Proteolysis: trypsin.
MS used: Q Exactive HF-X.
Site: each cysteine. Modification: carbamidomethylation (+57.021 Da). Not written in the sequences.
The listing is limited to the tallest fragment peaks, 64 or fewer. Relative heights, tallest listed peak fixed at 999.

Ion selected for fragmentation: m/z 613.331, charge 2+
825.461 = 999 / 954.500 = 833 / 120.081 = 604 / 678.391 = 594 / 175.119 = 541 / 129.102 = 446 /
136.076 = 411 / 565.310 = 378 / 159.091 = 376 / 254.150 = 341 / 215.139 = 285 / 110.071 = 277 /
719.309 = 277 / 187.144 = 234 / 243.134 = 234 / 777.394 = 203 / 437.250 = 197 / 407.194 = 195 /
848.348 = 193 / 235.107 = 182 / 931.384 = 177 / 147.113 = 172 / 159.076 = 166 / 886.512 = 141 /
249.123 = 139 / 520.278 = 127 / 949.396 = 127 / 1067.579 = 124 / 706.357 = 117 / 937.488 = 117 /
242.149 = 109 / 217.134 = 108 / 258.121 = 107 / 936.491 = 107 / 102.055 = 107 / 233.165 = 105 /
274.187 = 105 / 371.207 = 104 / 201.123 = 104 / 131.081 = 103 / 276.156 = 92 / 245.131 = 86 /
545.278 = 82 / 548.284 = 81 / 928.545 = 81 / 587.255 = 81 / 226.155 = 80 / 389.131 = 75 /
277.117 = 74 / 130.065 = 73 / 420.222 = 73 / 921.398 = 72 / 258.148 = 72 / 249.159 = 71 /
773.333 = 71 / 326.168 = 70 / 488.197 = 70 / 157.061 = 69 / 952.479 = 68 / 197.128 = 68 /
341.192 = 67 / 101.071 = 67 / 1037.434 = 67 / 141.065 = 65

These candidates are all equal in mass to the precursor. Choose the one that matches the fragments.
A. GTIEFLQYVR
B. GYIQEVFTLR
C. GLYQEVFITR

A = GTIEFLQYVR. The b and y ion matches total 10 for A, 1 for B and 1 for C.

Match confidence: confident, 99%
Peak labels:
imm(Q): 101.071
imm(E): 102.055
imm(F): 120.081
a2: 131.081
imm(Y): 136.076
b2-H2O: 141.065
b2: 159.076
y1: 175.119
int. TI-CO: 187.144
int. TI-H2O: 197.128
int. TI: 215.139
int. LQ: 242.149
int. IE: 243.134
int. EF-CO: 249.123
b3-H2O: 254.150
y2: 274.187
int. EF: 277.117
y3-NH3: 420.222
y3: 437.250
y4-NH3: 548.284
y4: 565.310
y5: 678.391
y6: 825.461
y7-H2O: 936.491
y7-H2O isotope: 937.488
b8: 952.479
y7: 954.500
y8: 1067.579